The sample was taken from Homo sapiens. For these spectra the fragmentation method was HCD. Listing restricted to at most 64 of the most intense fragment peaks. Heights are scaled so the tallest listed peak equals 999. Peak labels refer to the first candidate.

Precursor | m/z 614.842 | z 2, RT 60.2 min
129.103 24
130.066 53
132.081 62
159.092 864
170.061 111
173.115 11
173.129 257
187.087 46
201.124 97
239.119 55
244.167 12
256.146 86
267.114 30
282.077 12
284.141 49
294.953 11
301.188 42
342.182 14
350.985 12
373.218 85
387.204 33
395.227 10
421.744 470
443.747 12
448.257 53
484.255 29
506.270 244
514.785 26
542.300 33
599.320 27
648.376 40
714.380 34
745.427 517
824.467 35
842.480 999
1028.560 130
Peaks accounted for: {"244.167": "y2", "301.188": "y3", "448.257": "y4", "648.376": "y6", "745.427": "y7", "373.218": "y7++", "842.480": "y8", "421.744": "y8++", "1028.560": "y9", "514.785": "y9++", "201.124": "b2", "387.204": "b3", "484.255": "b4", "129.103": "y1-H2O", "824.467": "y8-H2O", "506.270": "y9-NH3++", "173.129": "a2", "256.146": "internal WP-CO", "284.141": "internal WP", "395.227": "internal PPSI", "542.300": "internal PPSIF", "599.320": "internal PPSIFG", "159.092": "immonium W"}
Possible identities:
1. SIWPPSIFGPK, probability 99%
Chemical formula: C61H89N13O14 | Matched intensity: 90% | Protein match: Protein cordon-bleu (COBL, O75128) | Protein positions: 1082-1092